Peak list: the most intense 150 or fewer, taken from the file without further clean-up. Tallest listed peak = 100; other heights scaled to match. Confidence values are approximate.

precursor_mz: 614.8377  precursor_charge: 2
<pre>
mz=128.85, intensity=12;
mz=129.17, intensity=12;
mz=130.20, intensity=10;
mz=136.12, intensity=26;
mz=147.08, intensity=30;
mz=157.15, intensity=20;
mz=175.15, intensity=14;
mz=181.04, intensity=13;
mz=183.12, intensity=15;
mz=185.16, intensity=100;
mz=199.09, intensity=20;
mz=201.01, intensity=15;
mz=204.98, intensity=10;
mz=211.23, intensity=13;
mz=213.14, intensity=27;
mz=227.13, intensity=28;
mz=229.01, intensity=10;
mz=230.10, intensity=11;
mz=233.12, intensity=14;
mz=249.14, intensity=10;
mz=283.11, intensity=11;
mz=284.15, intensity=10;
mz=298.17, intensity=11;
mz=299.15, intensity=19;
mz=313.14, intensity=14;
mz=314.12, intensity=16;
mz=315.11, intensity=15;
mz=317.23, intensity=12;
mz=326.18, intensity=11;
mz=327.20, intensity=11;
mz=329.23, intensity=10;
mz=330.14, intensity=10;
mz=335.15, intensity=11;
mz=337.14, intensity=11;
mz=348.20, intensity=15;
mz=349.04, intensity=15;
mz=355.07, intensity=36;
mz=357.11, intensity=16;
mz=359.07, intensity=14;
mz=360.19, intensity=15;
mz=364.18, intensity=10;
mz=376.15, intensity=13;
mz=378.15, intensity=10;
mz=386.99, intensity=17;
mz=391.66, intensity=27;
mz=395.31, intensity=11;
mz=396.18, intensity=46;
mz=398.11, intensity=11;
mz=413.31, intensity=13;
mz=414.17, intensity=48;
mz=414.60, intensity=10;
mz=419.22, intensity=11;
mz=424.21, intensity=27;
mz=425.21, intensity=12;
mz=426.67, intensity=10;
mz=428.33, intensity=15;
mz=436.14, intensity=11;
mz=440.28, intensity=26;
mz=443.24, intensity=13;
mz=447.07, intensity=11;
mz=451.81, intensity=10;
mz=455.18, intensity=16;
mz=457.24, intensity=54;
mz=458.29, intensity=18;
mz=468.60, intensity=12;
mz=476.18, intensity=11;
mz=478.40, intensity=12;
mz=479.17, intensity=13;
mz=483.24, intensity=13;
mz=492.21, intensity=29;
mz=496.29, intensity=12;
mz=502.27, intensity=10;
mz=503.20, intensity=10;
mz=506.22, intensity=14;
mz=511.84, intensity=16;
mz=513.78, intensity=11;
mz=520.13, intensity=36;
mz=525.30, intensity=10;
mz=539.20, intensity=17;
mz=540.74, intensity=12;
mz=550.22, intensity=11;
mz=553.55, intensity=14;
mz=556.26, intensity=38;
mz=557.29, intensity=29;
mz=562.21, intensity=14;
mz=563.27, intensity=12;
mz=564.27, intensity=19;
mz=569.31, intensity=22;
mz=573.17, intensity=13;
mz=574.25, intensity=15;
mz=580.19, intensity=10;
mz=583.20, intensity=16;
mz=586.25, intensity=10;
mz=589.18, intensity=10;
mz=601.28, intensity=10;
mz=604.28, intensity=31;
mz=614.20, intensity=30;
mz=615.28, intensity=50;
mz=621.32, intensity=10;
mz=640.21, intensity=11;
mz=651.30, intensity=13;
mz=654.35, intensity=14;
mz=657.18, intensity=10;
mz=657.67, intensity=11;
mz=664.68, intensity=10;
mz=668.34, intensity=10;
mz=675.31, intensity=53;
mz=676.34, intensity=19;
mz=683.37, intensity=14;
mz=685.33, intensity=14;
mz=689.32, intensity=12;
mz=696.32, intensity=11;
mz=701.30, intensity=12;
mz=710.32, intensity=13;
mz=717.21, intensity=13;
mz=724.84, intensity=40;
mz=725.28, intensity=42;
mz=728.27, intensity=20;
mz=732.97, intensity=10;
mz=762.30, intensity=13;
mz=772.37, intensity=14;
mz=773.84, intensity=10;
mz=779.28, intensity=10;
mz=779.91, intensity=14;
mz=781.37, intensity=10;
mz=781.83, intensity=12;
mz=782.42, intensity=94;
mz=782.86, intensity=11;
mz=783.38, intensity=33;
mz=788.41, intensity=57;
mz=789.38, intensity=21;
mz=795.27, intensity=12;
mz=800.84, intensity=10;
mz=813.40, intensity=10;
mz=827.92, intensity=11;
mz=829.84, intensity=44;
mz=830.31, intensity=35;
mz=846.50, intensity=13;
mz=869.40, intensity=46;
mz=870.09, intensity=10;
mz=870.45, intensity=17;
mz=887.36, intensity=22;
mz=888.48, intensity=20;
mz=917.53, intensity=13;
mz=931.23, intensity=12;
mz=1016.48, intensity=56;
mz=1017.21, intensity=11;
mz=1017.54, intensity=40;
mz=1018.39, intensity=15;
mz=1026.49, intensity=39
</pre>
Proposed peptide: VIFSPEVPGQR [99%]
Modifications: none
Calculated monoisotopic mass: 1227.6612 Da
Error: -0.3 ppm
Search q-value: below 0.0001
Measured neutral mass: 1227.661 Da
Order not shown by the fragments: V1-I2, P8-Q10
Fragment assignments:
175.15 y1 +R
457.24 y4 +PGQ
556.26 y5 +V
685.33 y6 +E
782.42 y7 +P
869.40 y8 +S
1016.48 y9 +F
213.14 b2 +VI
772.37 b7
185.16 a2
419.22 a4
360.19 y3 or b3
458.29 y4 13C

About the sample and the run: The sample comes from Trichodesmium erythraeum IMS101. Sample conditions: strain: IMS101. For digestion, trypsin was used. Data acquired on Orbitrap Fusion. Expect fragment mass errors of up to 0.5 m/z.